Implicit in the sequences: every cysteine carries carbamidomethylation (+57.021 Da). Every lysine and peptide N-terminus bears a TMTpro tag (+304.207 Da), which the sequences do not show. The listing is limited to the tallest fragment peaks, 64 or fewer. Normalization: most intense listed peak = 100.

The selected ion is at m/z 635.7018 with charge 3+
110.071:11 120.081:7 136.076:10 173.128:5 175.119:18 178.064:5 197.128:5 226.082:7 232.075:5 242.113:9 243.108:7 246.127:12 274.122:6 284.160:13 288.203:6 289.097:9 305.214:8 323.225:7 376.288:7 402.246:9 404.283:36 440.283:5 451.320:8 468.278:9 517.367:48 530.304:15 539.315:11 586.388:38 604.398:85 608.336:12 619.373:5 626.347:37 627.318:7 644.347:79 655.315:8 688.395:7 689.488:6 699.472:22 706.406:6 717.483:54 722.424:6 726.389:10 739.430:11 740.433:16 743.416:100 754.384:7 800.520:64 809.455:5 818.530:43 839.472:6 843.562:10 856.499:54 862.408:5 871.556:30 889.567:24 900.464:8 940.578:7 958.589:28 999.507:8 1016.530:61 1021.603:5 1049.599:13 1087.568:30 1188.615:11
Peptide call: VISLTACLVNQNLR, very high
Chemical formula: C76[13C]7H146N22[15N]2O24S | Calculated monoisotopic mass: 1904.0838 Da | Precursor mass error: -0.1 ppm | Bonds covered: 13 of 13 | Source protein: Thy-1 membrane glycoprotein (Thy1, P01830) | Location: 22-35 | Protein's organism: Rattus norvegicus | Order not shown by the fragments: none
Explained peaks:
110.071 11 unassigned
120.081 7 unassigned
136.076 10 unassigned
173.128 5 unassigned
175.119 18 y1
178.064 5 unassigned
197.128 5 unassigned
226.082 7 unassigned
232.075 5 internal AC
242.113 9 unassigned
243.108 7 internal NQ
246.127 12 internal CL-CO
274.122 6 internal CL
284.160 13 unassigned
288.203 6 y2
289.097 9 unassigned
305.214 8 tag ion
323.225 7 unassigned
376.288 7 a1
402.246 9 y3
404.283 36 b1
440.283 5 unassigned
451.320 8 unassigned
468.278 9 unassigned
517.367 48 b2
530.304 15 y4
539.315 11 unassigned
586.388 38 b3-H2O
604.398 85 b3
608.336 12 unassigned
619.373 5 unassigned
626.347 37 unassigned
627.318 7 y5-NH3
644.347 79 y5
655.315 8 unassigned
688.395 7 unassigned
689.488 6 a4
699.472 22 b4-H2O
706.406 6 unassigned
717.483 54 b4
722.424 6 unassigned
726.389 10 y6-NH3
739.430 11 unassigned
740.433 16 unassigned
743.416 100 y6
754.384 7 unassigned
800.520 64 b5-H2O
809.455 5 unassigned
818.530 43 b5
839.472 6 y7-NH3
843.562 10 unassigned
856.499 54 y7
862.408 5 unassigned
871.556 30 b6-H2O
889.567 24 b6
900.464 8 unassigned
940.578 7 unassigned
958.589 28 unassigned
999.507 8 y8-NH3
1016.530 61 y8
1021.603 5 a7
1049.599 13 b7
1087.568 30 y9
1188.615 11 y10

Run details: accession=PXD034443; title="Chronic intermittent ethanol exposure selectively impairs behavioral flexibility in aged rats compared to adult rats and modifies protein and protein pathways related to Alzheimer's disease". Origin (species): Rattus norvegicus. The sample: material: hippocampus; time: young adult (8 weeks old at start); tmt mix: ethanol gavage and water gavage rats; fraction: 21. Protease: trypsin. Run on Q Exactive HF.